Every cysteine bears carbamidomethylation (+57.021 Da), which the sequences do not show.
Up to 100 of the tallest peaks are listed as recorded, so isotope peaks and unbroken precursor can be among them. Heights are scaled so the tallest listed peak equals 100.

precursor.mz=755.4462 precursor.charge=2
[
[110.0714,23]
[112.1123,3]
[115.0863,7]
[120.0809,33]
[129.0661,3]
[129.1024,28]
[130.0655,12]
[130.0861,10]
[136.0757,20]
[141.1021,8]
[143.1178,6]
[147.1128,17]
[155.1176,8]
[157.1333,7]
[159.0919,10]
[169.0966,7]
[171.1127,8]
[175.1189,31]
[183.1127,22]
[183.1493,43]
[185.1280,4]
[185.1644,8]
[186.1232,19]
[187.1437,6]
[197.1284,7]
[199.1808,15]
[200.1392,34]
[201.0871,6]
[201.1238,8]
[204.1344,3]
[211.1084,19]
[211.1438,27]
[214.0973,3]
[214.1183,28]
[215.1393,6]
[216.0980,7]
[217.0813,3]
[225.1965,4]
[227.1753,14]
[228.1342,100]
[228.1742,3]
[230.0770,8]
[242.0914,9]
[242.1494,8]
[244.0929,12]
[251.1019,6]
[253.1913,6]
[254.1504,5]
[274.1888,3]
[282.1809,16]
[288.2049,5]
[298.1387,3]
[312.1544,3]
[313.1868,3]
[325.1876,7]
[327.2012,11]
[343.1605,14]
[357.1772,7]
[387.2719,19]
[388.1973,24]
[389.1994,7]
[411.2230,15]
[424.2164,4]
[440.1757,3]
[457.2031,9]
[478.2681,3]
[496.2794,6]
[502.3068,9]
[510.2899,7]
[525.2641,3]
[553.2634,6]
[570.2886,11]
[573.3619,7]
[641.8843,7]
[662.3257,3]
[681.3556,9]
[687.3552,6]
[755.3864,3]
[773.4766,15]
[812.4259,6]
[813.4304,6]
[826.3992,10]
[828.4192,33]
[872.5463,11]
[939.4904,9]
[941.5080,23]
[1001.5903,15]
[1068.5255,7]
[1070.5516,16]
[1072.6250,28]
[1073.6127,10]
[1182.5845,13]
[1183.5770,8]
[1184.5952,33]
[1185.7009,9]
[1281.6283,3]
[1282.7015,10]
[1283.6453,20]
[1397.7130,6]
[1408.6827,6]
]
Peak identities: 147.1128 = y1 +K, 573.3619 = y5, 773.4766 = y7 +TV, 872.5463 = y8 +V, 1001.5903 = y9 +E, 1072.6250 = y10 +A, 1185.7009 = y11 +L, 641.8843 = y12^2 +P, 228.1342 = b3 +GGL, 325.1876 = b4 +P, 129.1024 = y1-18, 130.0861 = y1-17, 200.1392 = a3, 282.1809 = internal PLA, 411.2230 = internal PLAE, 510.2899 = internal PLAEV
Best candidate: GGLPLAEVTVAELLK (99%)
Chemical formula: C69H120N16O21
Calculated mass: 1508.8814 Da
Observed mass: 1508.878 Da
Order taken from the database: G1-L3, T9-V10, A11-L14

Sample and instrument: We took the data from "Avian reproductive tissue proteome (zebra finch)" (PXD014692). Sampled organism(s): Taeniopygia guttata. Gonads dounced in RIPA buffer, 150 µg protein run on NuPAGE gel, 4 molecular-weight fractions per sample, in-gel trypsin digestion, StageTip desalting; EASY-nLC 1200 C18 215-min gradient, Q Exactive HF Top20 DDA, MaxQuant LFQ. Recorded for this sample: run type: fraction series; extract: RIPA buffer protein extract, SDS-PAGE in-gel tryptic digest. Enzymatic digestion was performed using trypsin. Peptide fragmentation: HCD.